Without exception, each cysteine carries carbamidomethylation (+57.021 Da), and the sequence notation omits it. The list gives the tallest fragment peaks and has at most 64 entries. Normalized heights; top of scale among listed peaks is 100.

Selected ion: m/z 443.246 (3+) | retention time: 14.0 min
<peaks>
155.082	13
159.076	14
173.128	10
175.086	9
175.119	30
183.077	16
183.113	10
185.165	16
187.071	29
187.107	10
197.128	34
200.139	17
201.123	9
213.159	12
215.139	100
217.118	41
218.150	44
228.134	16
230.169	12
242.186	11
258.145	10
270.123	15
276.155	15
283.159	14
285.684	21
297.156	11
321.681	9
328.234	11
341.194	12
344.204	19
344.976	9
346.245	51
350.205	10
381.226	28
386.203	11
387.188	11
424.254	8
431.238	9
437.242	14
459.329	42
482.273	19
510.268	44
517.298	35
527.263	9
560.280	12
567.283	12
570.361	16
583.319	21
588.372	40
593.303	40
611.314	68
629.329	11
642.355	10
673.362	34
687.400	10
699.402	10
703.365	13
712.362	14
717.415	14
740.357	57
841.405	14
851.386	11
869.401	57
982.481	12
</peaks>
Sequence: [-17.0265]-QLRETEEIKAK (prob. 99%)
Formula: C57H98N16O20
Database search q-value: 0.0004
Order not fixed by the main ion series: Q1-R3, A10-K11
Annotated peaks:
a2 197.128
y2-H2O 200.139
y2-NH3 201.123
y2 218.150
y4^2 230.169
internal-IK 242.186
y5-H2O^2 285.684
b5-H2O^2 297.156
y3-H2O 328.234
y3 346.245
y6-H2O^2 350.205
b3 381.226
parent-H2O^3 437.242
y4 459.329
a4 482.273
b4 510.268
y5-H2O 570.361
a5 583.319
y5 588.372
b5-H2O 593.303
b5 611.314
y6-H2O 699.402
a6 712.362
y6 717.415
b6 740.357
a7 841.405
b7-H2O 851.386
b7 869.401
b8 982.481

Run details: Organism: Nicotiana benthamiana. Sample details: material: leaf; treatment: AZD-8055 (TOR inhibitor); dose: 10 µM. Digestion: trypsin. Peptides were fragmented with HCD and the spectra were recorded on Q Exactive.